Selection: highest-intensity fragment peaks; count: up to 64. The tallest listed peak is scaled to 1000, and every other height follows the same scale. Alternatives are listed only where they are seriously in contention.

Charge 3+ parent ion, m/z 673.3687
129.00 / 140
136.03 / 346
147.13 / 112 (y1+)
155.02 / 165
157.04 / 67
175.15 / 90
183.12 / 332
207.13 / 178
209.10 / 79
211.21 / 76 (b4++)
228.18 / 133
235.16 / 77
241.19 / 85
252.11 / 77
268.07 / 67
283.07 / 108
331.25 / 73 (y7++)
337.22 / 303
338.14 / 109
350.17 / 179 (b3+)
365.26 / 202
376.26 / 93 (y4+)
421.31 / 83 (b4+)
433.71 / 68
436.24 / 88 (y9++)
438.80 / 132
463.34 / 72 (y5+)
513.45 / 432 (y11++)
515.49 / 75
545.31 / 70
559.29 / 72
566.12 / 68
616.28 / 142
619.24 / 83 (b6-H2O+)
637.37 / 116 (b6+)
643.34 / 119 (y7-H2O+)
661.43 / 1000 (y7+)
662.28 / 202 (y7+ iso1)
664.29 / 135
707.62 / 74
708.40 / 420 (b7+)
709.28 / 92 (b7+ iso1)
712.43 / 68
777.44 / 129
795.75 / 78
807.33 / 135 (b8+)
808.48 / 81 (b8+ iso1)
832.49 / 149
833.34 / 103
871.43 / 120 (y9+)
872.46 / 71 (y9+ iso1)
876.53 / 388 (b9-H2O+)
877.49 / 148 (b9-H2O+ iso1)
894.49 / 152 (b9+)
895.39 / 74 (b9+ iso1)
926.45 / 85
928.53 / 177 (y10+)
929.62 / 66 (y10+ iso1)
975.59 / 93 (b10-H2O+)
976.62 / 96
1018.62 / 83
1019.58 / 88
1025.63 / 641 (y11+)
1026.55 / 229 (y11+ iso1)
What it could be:
- VLHASEAVSVPGPIPTSGTAK (prob. 0.99)
Modifications: none; Chemical formula: C89H148N24O29; Calculated monoisotopic mass: 2017.0844 Da; Precursor mass error: -0.1 ppm; Matched intensity: 57%; Backbone bonds with an ion: 13 of 20; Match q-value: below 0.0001; Protein match: MaoC-like dehydratase (MSMEI_5782, I7FLM5); Protein positions: 85-105; Measured neutral mass: 2017.084 Da; Order taken from the database: V1-H3, S5-E6, P13-I14, P15-T16, G18-A20

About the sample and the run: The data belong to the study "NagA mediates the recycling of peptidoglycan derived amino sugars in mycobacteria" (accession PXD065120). The sample comes from Mycolicibacterium smegmatis. Recorded for this sample: material: whole cells; medium: Middlebrook 7H9; time: mid-exponential phase (OD600 0.8); genotype: nagA deletion mutant. Digestion was done with trypsin. Acquisition instrument: Orbitrap Fusion. Fragment tolerance: 0.5 m/z.